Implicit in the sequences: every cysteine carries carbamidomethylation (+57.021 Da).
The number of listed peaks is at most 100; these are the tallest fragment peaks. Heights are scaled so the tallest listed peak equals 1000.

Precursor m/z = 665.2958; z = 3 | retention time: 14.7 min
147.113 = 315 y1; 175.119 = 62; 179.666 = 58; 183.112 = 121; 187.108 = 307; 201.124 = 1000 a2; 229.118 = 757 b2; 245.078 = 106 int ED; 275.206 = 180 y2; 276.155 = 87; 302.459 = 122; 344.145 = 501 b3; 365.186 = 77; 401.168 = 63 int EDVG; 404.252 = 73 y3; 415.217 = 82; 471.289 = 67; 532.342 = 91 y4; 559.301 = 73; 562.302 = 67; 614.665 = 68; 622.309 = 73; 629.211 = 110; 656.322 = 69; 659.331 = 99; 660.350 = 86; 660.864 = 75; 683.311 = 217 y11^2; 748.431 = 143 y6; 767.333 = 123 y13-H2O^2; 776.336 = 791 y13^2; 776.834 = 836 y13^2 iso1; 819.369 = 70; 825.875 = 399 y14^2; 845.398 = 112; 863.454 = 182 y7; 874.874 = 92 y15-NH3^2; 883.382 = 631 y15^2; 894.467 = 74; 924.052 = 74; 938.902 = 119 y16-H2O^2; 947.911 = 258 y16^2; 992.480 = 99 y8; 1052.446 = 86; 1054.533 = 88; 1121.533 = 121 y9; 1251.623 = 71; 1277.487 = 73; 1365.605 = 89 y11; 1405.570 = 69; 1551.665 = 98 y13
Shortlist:
#1 VEDVGEDEEEDTDKEKK [99%]
Modifications: none | Calculated mass: 1992.8648 Da | Precursor error: +0.4 ppm | Backbone bonds with an ion: 13 of 16 | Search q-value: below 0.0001 | Protein match: Heat shock protein 83 (A0A7M7GKI1) | Taxon: Nasonia vitripennis | Observed mass: 1992.866 Da

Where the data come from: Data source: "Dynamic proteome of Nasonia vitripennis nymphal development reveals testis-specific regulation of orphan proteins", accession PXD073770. The sample was prepared from Nasonia vitripennis. The protein sample was treated with trypsin for digestion. Tandem mass spectra were obtained on Q Exactive HF.